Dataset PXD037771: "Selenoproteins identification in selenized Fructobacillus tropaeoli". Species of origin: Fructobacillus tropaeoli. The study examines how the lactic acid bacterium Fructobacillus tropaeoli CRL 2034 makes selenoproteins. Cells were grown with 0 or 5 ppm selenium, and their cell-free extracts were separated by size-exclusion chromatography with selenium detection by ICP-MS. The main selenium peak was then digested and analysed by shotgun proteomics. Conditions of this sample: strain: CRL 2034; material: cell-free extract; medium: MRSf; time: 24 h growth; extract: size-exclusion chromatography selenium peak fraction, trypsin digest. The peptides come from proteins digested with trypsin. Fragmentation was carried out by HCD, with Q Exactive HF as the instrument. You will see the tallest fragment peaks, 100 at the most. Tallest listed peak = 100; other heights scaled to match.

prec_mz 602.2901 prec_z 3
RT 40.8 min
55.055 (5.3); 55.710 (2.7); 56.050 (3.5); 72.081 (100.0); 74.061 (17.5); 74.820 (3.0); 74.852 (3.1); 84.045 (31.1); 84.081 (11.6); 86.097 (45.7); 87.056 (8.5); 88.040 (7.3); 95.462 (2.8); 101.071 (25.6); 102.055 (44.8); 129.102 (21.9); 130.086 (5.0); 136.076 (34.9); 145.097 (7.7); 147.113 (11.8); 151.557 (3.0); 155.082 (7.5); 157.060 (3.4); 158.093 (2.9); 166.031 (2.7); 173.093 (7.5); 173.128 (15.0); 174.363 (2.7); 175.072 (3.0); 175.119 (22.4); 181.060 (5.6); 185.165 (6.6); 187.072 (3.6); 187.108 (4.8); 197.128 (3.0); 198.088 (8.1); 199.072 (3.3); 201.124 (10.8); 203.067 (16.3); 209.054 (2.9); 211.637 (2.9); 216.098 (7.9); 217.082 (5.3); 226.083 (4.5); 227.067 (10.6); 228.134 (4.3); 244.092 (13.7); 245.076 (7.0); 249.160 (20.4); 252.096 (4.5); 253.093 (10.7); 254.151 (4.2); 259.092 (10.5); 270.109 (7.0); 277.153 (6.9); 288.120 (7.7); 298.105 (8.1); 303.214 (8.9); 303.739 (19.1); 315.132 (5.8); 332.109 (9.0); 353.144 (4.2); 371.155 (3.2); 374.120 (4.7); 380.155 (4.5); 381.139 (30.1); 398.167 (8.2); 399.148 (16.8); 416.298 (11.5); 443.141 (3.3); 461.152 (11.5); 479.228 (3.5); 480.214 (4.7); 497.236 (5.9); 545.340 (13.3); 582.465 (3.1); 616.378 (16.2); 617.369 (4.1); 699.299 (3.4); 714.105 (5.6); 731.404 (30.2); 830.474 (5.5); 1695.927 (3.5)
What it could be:
1) QDATVSDEEVDAEIKR (99%)
PTMs: none
Chemical formula: C73H121N21O32
Monoisotopic mass: 1803.8487 Da
Precursor mass error: -0.1 ppm
Cleavages seen: 9 of 15
Organism: Fructobacillus tropaeoli
Stretches of unproven order: Q1-D2, T4-E9
Explained peaks: y1 +R at 175.119 | y2 +K at 303.214 | y3 +I at 416.298 | y4 +E at 545.340 | y5 +A at 616.378 | y6 +D at 731.404 | y7 +V at 830.474 | b2 +QD at 244.092 | b3 +A at 315.132 | y1-NH3 at 158.093 | b2-H2O at 226.083 | b2-NH3 at 227.067 | b3-NH3 at 298.105 | b4-H2O at 398.167 | b4-NH3 at 399.148 | b5-H2O at 497.236 | b7-H2O at 699.299 | a1 at 101.071 | a2 at 216.098 | int AT-CO at 145.097 | int AT-H2O at 155.082 | int AT at 173.093 | int TV-CO at 173.128 | int SD-CO at 175.072 | int DA at 187.072 | int VS at 187.108 | int TV at 201.124 | int SD at 203.067 | int DE-CO at 217.082 | int DE at 245.076 | int EE at 259.092 | int DAT-H2O at 270.109 | int DAT at 288.120 | int SDE at 332.109 | int DEE at 374.120 | int SDEE at 461.152 | imm. V at 72.081 | imm. T at 74.061 | imm. E-H2O at 84.045 | imm. K-NH3 at 84.081 | imm. L/I at 86.097 | imm. D at 88.040 | imm. E at 102.055